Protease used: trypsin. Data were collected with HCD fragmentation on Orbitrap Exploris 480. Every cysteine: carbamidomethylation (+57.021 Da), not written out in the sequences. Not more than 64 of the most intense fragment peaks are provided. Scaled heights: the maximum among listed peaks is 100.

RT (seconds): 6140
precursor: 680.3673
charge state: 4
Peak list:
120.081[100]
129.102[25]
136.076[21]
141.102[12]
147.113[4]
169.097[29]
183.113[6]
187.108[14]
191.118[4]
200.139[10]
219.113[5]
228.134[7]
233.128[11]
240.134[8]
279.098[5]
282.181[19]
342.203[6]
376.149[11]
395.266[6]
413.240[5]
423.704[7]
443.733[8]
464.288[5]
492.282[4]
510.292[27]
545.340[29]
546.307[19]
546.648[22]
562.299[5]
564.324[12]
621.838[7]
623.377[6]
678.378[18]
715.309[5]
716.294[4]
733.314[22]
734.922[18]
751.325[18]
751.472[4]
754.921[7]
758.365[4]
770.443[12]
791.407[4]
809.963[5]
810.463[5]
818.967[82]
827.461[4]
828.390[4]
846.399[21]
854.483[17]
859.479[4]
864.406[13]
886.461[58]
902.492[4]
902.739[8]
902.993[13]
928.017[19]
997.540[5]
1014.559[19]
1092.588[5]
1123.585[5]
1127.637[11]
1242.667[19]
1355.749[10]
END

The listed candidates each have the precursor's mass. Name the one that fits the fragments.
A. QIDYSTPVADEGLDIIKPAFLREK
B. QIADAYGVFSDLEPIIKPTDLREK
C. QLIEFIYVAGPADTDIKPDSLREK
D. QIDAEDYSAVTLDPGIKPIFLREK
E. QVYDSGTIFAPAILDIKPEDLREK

Choice E, QVYDSGTIFAPAILDIKPEDLREK. Matched fragment ions of the b and y series: 2 for A, 2 for B, 2 for C, 2 for D and 20 for E.

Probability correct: 99%
Peak assignments: 147.113 [y(1)]; 545.340 [y(4)]; 886.461 [y(7)]; 443.733 [y(7)++]; 1014.559 [y(8)]; 1127.637 [y(9)]; 564.324 [y(9)++]; 1242.667 [y(10)]; 621.838 [y(10)++]; 1355.749 [y(11)]; 678.378 [y(11)++]; 734.922 [y(12)++]; 770.443 [y(13)++]; 818.967 [y(14)++]; 546.307 [y(14)+++]; 854.483 [y(15)++]; 928.017 [y(16)++]; 228.134 [b(2)]; 751.325 [b(7)]; 864.406 [b(8)]; 129.102 [y(1)-H2O]; 997.540 [y(8)-NH3]; 809.963 [y(14)-H2O++]; 733.314 [b(7)-H2O]; 846.399 [b(8)-H2O]; 200.139 [a(2)]; 141.102 [internal AP-CO]; 169.097 [internal AP]; 191.118 [internal FA-CO]; 219.113 [internal FA]; 240.134 [internal APA]; 279.098 [internal YD]; 282.181 [internal PAI]; 342.203 [internal ILD]; 395.266 [internal PAIL]; 413.240 [internal AILD]; 510.292 [internal PAILD]; 623.377 [internal PAILDI]; 120.081 [imm F]; 136.076 [imm Y]; 810.463 [y(14)-H2O++ isotope]